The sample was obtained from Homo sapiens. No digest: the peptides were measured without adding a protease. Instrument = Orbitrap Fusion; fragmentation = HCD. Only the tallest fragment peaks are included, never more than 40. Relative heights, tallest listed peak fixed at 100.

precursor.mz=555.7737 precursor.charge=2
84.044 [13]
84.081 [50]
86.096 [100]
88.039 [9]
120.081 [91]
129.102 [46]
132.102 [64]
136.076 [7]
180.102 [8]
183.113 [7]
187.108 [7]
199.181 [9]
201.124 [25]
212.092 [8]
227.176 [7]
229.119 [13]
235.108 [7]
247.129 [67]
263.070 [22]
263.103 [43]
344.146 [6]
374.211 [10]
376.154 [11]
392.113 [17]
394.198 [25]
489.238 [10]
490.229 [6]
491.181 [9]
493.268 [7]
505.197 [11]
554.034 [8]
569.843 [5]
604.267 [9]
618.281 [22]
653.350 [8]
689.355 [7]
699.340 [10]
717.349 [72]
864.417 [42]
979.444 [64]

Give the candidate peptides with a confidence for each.
LLM[+15.9949]DEVFDL (0.99)

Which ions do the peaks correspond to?
Imm-L/I = 86.10, Imm-F = 120.08, b6 = 717.35, y2 = 247.13, y1 = 132.10, b8 = 979.44, internal-FD = 263.10, b7 = 864.42, y3 = 394.20, b5 = 618.28, internal-M[+15.9949]D = 263.07, internal-M[+15.9949]DE = 392.11, y2-H2O = 229.12, Imm-E-H2O = 84.04, internal-LM[+15.9949]DE = 505.20, internal-LM[+15.9949]D = 376.15, b4 = 489.24, b3 = 374.21, b6-H2O = 699.34, Imm-D = 88.04, a2 = 199.18, internal-M[+15.9949]DEV = 491.18, b6-CH4SO = 653.35, b2 = 227.18, internal-FD-CO = 235.11, y4 = 493.27, a6 = 689.36, internal-DEV = 344.15

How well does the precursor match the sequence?
Calculated m/z 555.7730 implies an error of +1.2 ppm.

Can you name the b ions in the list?
b2, b3, b4, b5, b6, b7 and b8.

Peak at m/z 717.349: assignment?
The peak at m/z 717.349 is assigned to b6, which represents the first 6 residues (LLMDEV), charge 1+.